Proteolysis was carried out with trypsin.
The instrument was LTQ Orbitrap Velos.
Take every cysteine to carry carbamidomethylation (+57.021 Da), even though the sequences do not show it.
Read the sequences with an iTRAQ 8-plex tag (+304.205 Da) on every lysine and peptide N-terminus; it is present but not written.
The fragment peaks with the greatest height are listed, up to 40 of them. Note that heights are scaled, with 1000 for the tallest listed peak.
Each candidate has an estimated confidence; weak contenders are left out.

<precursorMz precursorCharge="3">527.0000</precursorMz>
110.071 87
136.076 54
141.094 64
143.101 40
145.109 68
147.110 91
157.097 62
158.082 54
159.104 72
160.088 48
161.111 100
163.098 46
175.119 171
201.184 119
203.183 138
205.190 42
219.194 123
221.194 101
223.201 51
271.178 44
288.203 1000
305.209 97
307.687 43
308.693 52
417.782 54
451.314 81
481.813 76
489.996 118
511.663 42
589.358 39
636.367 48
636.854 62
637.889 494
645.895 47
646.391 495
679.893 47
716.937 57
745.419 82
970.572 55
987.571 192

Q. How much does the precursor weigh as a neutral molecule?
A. Result 1577.978 Da; calc: (m/z − 1.00728) × 3.

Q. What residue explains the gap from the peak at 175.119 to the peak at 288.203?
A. Here the gap is 113.084, a match for leucine or isoleucine (L/I) with its residue mass of 113.084.

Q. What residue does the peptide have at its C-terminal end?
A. R, that is, arginine.

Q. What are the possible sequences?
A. PKQITDIR
Conf.: 98%

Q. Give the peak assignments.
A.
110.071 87 [unknown]
136.076 54 [unknown]
141.094 64 [unknown]
143.101 40 [unknown]
145.109 68 [unknown]
147.110 91 [unknown]
157.097 62 [unknown]
158.082 54 [unknown]
159.104 72 [unknown]
160.088 48 [unknown]
161.111 100 [unknown]
163.098 46 [unknown]
175.119 171 [y1]
201.184 119 [unknown]
203.183 138 [unknown]
205.190 42 [unknown]
219.194 123 [unknown]
221.194 101 [unknown]
223.201 51 [unknown]
271.178 44 [y2-NH3]
288.203 1000 [y2]
305.209 97 [tag ion]
307.687 43 [unknown]
308.693 52 [unknown]
417.782 54 [b2++]
451.314 81 [unknown]
481.813 76 [b3++]
489.996 118 [unknown]
511.663 42 [unknown]
589.358 39 [y7++]
636.367 48 [unknown]
636.854 62 [unknown]
637.889 494 [b6-NH3++]
645.895 47 [unknown]
646.391 495 [b6++]
679.893 47 [unknown]
716.937 57 [unknown]
745.419 82 [y6]
970.572 55 [unknown]
987.571 192 [unknown]

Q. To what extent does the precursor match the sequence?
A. Error +4.3 ppm vs. calculated m/z 526.9978.

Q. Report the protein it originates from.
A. 60S ribosomal protein L38 (PTTT1_LOCUS52155, A0A8J9T735), residues 2 to 9.